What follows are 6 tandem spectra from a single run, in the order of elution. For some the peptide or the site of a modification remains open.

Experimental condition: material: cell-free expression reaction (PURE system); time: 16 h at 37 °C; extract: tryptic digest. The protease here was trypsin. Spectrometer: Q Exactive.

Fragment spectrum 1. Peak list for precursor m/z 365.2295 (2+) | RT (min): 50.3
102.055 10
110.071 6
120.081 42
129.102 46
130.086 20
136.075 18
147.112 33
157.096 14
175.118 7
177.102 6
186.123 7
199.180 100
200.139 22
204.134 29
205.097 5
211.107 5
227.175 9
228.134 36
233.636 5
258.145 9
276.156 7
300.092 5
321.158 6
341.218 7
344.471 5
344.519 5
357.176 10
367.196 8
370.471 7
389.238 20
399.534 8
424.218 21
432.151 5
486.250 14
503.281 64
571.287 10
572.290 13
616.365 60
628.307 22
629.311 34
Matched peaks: 147.112 (y1), 276.156 (y2), 503.281 (y5), 616.365 (y6), 227.175 (b2), 129.102 (y1-H2O), 130.086 (y1-NH3), 258.145 (y2-H2O), 486.250 (y5-NH3), 199.180 (a2), 228.134 (internal LGG), 341.218 (internal LLGG), 357.176 (internal LGGE), 102.055 (immonium E)
Peptide call: LLLGGEK - 0.50 / LLDGLAK - 0.15
The evidence is split between these peptides.
Looks chimeric with: VGFGYGK/2 at m/z 364.19, with 157.096 (b2), 204.134 (y2), 367.196 (y3), 424.218 (y4), 571.287 (y5), 628.307 (y6)

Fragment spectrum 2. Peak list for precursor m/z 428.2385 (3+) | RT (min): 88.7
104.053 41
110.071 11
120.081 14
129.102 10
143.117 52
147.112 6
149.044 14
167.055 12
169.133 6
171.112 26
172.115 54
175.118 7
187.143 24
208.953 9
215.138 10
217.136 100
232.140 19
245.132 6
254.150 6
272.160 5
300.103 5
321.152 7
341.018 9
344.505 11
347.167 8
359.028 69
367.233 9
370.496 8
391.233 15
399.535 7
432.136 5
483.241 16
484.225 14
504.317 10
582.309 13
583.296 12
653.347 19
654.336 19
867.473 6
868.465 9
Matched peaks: none made
Peptide call: unassigned

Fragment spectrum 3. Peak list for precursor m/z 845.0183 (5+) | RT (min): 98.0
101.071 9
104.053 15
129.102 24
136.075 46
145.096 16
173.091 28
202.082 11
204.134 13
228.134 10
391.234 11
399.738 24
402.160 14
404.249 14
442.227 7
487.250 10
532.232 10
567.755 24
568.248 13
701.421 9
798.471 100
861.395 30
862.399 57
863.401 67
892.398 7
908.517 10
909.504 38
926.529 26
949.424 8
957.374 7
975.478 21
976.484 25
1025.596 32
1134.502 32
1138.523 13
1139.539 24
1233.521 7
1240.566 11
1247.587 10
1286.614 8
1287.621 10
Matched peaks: 204.134 (y2), 404.249 (y4), 701.421 (y7), 798.471 (y8), 399.738 (y8 2+), 926.529 (y9), 1025.596 (y10), 442.227 (b4), 892.398 (b8), 949.424 (b9), 532.232 (b10 2+), 1134.502 (b11), 567.755 (b11 2+), 1247.587 (b12), 1240.566 (b22 2+), 129.102 (y1-H2O), 908.517 (y9-H2O), 909.504 (y9-NH3), 145.096 (internal TA-CO), 173.091 (internal TA), 202.082 (internal SN), 228.134 (internal NI), 101.071 (immonium Q), 104.053 (immonium M), 136.075 (immonium Y)
Peptide call: KPTDAESYGNAIYIANHQNNYDMVTASNIVQPPTVTVGK - 0.90

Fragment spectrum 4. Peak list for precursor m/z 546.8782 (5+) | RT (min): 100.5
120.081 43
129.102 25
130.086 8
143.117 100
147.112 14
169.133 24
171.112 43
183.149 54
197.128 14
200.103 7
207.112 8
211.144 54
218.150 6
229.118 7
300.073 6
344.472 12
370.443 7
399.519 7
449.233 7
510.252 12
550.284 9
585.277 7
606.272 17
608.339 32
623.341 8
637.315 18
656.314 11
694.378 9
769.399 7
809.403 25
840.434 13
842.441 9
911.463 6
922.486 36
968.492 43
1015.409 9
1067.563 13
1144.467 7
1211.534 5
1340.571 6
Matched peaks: none made
Peptide call: unidentified

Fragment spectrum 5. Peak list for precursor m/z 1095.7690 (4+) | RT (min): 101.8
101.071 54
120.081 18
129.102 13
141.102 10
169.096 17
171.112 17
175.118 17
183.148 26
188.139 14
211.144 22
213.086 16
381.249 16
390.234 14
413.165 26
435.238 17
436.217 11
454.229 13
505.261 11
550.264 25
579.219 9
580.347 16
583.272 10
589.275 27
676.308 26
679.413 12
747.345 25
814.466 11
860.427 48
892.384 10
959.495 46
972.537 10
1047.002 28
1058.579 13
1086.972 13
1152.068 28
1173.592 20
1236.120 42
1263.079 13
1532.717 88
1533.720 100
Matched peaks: none made
Peptide call: no reliable match

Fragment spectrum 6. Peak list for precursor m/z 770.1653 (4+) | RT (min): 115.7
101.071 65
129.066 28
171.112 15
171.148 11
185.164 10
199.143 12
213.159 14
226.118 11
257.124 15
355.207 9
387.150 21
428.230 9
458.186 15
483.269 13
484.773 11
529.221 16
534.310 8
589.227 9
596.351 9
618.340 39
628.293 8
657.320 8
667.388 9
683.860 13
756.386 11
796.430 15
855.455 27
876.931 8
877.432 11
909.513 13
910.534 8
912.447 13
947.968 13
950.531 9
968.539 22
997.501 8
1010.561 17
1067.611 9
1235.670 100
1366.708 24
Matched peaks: none made
Peptide call: unidentified